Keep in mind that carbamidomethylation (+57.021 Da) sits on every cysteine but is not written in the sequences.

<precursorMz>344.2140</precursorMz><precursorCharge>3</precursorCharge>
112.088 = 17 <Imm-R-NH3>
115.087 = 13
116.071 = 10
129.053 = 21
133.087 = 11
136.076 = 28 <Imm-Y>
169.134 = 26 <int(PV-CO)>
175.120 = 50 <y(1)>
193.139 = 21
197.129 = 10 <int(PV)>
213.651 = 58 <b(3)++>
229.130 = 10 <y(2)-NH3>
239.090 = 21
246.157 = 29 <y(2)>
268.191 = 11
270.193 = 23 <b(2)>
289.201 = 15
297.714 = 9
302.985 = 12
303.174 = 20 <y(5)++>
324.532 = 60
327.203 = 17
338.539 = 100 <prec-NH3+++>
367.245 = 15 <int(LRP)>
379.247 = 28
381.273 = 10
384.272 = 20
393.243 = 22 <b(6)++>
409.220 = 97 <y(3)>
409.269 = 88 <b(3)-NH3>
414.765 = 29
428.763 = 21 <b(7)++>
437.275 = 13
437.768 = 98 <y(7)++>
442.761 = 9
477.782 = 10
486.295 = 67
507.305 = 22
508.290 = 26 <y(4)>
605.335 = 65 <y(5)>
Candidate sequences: {"RLRPVYAR": "99%"}
PTMs: none; Explained intensity: 65%; Observed mass: 1029.620 Da; Order taken from the database: none

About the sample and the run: The biological material was derived from Homo sapiens. Peptides were fragmented with HCD.